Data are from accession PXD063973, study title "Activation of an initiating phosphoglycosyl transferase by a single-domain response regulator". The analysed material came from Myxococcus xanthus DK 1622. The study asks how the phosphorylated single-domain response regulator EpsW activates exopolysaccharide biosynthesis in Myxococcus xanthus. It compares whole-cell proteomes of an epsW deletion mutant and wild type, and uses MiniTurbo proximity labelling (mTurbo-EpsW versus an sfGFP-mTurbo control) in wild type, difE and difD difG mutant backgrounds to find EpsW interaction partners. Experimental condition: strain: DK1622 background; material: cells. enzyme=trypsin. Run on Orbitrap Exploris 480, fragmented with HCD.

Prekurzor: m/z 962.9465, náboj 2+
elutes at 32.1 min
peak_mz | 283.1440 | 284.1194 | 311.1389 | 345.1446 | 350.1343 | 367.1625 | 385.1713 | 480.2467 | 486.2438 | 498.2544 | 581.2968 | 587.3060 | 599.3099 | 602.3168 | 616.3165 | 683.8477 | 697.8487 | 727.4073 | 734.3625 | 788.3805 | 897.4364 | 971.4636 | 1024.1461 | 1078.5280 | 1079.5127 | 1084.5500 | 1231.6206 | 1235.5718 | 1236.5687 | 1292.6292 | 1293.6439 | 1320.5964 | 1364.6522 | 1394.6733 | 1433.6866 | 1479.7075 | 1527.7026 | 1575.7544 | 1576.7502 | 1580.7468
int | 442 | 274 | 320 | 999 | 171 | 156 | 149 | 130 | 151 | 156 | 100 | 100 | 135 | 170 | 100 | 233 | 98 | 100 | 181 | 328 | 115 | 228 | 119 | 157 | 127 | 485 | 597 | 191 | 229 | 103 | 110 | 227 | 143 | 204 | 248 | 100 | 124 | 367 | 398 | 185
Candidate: DAYPGETITKEDIFYY
Reliability: probable, 85%
Runners-up: anything else (outside chance, 15%)
Modified residues: none
Calculated monoisotopic mass: 1923.8778 Da
Mass error: +0.3 ppm
Intensity explained: 37%
Cleavages seen: 5 of 15
Source protein: Restriction/modification enzyme (MXAN_1808, Q1DBB9)
Protein's organism: Myxococcus xanthus
Neutral mass: 1923.878 Da
Residues whose order the peaks leave open: D1-Y3, P4-E6, T7-D12
Annotated peaks:
345.1446	y2
350.1343	b3
385.1713	int PGET
498.2544	int PGETI
788.3805	y13^2
1292.6292	y10
1320.5964	b12
1433.6866	b13
1575.7544	y13
1576.7502	y13 13C
1580.7468	b14